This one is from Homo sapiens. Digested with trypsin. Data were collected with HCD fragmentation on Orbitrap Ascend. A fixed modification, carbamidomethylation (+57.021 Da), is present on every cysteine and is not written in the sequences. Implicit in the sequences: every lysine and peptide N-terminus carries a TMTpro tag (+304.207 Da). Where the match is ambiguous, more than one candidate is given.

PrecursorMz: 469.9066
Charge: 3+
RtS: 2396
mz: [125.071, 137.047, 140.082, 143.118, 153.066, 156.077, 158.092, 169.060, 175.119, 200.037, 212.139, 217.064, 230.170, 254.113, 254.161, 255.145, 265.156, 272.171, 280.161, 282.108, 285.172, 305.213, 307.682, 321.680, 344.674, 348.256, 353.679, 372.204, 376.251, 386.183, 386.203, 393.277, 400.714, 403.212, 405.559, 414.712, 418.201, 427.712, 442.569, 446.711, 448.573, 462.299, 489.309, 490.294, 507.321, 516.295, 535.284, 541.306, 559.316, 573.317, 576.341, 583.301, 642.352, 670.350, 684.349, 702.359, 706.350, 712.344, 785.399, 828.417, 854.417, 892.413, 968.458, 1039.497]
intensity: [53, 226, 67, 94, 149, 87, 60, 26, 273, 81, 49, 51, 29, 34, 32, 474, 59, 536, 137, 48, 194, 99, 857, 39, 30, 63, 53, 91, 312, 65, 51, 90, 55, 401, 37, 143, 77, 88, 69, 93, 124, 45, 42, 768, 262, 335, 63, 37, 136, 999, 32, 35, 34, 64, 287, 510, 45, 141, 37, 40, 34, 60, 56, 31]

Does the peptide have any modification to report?
The answer is yes: dehydration on S3 and oxidation on M4.

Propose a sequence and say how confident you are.
ANS[-18.0106]M[+15.9949]EGLMPR
Estimated probability: 90%

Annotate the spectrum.
y1 175.12, y2 272.17, y3 403.21, y4 516.30, y5 573.32, y6 702.36, b1 376.25, b2 490.29, b3 559.32, b4 706.35, b6 892.41, y1-NH3 158.09, y2-H2O 254.16, y2-NH3 255.15, y3-NH3 386.18, y6-H2O 684.35, y7-CH4SO 785.40, y8-CH4SO 854.42, y9-CH4SO 968.46, b3-H2O 541.31, b4-CH4SO 642.35, b6-CH4SO 828.42, a1 348.26, a2 462.30, precursor-CH4SO(3+) 448.57, internal S[-18.0106]M[+15.9949] 217.06, tag ion 305.21

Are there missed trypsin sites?
Missed cleavages: none.

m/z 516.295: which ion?
m/z 516.295 is due to y4, that is, the last 4 residues (LMPR), charge 1+.

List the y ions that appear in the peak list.
y1, y2, y3, y4, y5 and y6.

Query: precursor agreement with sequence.
Expected m/z 469.9063; deviation +0.6 ppm.